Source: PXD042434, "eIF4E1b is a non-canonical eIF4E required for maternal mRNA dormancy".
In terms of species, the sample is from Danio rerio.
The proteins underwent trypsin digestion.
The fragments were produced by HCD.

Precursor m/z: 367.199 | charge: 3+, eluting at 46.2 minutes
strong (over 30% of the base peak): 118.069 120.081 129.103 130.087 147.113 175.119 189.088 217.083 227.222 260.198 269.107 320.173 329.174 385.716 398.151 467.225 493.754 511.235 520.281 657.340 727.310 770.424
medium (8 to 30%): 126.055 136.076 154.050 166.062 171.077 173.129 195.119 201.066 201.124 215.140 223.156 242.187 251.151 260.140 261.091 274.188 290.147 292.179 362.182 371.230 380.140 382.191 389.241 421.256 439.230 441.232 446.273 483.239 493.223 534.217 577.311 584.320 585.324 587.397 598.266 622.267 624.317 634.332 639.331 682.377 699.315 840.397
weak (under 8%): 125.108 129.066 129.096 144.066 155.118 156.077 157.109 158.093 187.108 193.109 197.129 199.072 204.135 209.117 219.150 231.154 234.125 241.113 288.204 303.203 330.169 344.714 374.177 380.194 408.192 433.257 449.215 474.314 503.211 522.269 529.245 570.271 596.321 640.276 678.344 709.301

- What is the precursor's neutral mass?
  Computed: 1098.575 Da. Method: (m/z − 1.00728) × 3.

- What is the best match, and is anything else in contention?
  LSEIHMELK
Posterior probability: 0.99

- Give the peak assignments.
  657.340 y5, 129.103 y1-H2O, 147.113 y1, 320.173 y5-H2O++, 130.087 y1-NH3, 520.281 y4, 260.198 y2, 329.174 y5++, 511.235 EIHM internal, 770.424 y6, 385.716 y6++, 467.225 SEIH internal, 493.754 y8++, 398.151 HME internal, 380.140 HME-H2O internal, 389.241 y3, 371.230 y3-H2O, 441.232 y7-H2O++, 173.129 a2, 382.191 IHM internal, 362.182 EIH-H2O internal, 201.124 b2, 639.331 y5-H2O, 840.397 b7, 242.187 y2-H2O, 380.194 EIH internal, 374.177 MEL internal, 330.169 b3

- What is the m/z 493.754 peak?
  Peak at m/z 493.754, assigned y8++: the last 8 residues (SEIHMELK), charge 2+.